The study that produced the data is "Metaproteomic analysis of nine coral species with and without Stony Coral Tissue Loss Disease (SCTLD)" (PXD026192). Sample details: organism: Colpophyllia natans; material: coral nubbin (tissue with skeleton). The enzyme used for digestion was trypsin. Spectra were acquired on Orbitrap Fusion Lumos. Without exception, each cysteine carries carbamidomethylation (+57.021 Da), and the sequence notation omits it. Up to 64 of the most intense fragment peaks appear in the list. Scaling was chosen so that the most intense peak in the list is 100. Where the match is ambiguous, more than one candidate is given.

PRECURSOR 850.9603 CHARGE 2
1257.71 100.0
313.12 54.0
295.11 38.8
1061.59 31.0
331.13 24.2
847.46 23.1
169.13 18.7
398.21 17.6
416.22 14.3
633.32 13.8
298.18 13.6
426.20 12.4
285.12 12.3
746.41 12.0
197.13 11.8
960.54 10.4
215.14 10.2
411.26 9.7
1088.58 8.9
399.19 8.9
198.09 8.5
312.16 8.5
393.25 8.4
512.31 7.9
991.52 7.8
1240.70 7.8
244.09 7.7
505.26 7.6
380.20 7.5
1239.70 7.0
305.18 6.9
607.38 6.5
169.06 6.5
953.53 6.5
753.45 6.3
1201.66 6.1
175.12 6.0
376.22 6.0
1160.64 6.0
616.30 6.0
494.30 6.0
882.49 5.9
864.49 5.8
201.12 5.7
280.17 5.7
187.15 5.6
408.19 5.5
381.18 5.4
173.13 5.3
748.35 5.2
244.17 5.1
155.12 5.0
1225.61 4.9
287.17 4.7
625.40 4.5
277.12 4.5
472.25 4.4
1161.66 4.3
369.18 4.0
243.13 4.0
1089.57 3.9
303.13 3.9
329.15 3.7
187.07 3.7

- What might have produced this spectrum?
  1. EGGSIPVTLTLQEATGK	99%

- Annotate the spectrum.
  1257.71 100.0 y12
313.12 54.0 b4-H2O
295.11 38.8 none
1061.59 31.0 y10
331.13 24.2 b4
847.46 23.1 y8
169.13 18.7 int. PV-CO
398.21 17.6 none
416.22 14.3 none
633.32 13.8 y6
298.18 13.6 int. SIP
426.20 12.4 b5-H2O
285.12 12.3 none
746.41 12.0 y7
197.13 11.8 int. PV
960.54 10.4 y9
215.14 10.2 int. TL
411.26 9.7 int. IPVT
1088.58 8.9 none
399.19 8.9 none
198.09 8.5 none
312.16 8.5 none
393.25 8.4 none
512.31 7.9 int. PVTLT
991.52 7.8 none
1240.70 7.8 y12-NH3
244.09 7.7 b3
505.26 7.6 y5
380.20 7.5 none
1239.70 7.0 y12-H2O
305.18 6.9 y3
607.38 6.5 none
169.06 6.5 b2-H2O
953.53 6.5 none
753.45 6.3 none
1201.66 6.1 none
175.12 6.0 none
376.22 6.0 y4
1160.64 6.0 none
616.30 6.0 y6-NH3
494.30 6.0 none
882.49 5.9 none
864.49 5.8 none
201.12 5.7 int. SI
280.17 5.7 int. SIP-H2O
187.15 5.6 int. TL-CO
408.19 5.5 none
381.18 5.4 none
173.13 5.3 int. SI-CO
748.35 5.2 none
244.17 5.1 none
155.12 5.0 none
1225.61 4.9 none
287.17 4.7 y3-H2O
625.40 4.5 none
277.12 4.5 none
472.25 4.4 none
1161.66 4.3 none
369.18 4.0 none
243.13 4.0 none
1089.57 3.9 none
303.13 3.9 a4
329.15 3.7 int. QEA
187.07 3.7 b2